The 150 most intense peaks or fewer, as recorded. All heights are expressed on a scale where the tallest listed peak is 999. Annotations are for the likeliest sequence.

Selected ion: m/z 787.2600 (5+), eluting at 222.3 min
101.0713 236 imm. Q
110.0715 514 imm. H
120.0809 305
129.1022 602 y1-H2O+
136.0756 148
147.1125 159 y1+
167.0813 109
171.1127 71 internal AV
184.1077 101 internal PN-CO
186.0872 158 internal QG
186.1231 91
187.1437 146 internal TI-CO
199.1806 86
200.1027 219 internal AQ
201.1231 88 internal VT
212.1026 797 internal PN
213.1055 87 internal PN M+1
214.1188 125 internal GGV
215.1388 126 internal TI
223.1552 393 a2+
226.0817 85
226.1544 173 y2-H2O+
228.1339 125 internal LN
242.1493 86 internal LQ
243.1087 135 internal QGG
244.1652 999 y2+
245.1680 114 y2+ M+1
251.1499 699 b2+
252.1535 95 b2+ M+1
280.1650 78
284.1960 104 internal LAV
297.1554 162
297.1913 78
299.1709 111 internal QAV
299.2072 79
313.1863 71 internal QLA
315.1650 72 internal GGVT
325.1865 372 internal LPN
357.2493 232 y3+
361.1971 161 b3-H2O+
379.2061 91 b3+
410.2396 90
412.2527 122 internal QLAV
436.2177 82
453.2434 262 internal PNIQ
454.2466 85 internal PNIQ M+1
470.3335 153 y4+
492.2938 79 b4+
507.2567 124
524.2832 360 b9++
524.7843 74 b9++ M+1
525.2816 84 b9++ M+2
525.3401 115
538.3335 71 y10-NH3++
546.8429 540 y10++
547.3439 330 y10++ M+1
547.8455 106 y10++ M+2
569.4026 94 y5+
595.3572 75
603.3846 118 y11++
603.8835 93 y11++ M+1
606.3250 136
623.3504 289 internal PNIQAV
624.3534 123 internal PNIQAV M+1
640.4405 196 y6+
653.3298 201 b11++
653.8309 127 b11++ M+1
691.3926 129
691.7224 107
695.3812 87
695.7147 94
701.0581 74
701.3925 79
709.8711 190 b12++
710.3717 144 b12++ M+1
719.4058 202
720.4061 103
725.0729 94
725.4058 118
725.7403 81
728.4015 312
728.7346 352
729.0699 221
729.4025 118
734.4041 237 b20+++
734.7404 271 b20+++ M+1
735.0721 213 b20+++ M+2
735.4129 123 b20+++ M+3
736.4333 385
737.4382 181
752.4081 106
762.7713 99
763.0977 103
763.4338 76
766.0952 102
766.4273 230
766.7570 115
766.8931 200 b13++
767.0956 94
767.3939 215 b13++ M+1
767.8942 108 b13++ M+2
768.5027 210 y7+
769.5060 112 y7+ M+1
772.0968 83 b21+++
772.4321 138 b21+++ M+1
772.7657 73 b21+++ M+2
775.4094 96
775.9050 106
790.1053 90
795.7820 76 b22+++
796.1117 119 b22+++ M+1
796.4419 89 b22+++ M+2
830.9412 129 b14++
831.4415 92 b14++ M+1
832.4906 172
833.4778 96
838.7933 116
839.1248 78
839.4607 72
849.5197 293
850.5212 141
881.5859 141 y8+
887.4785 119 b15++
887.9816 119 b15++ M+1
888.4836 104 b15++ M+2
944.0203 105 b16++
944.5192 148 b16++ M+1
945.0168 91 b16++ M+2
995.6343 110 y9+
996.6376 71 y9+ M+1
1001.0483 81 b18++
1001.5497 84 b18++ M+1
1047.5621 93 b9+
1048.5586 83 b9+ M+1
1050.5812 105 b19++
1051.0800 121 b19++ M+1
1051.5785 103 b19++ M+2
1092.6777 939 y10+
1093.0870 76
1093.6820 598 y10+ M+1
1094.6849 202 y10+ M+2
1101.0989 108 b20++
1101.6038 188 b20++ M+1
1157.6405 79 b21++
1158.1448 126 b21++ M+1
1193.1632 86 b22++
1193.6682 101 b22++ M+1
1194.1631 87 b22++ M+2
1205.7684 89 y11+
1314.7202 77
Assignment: HLQLAVRNDEELNKLLGGVTIAQGGVLPNIQAVLLPK via the M+1 peak
P(correct): 85%
PTMs: none
Molecular formula: C176H300N50O51
Monoisotopic mass: 3930.2419 Da
Intensity explained: 72%
Taxon: Homo sapiens
Observed mass: 3931.264 Da (M+1 peak)
Order not shown by the fragments: H1-L2, A5-D9, Q23-V26

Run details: organism=Homo sapiens. Sample details: material: peripheral blood mononuclear cells; treatment: inflammatory stimulation; extract: nuclear proteins; method: Q Exactive LC-MS/MS. Peptides were generated by digestion with trypsin. Which fragmentation method? HCD.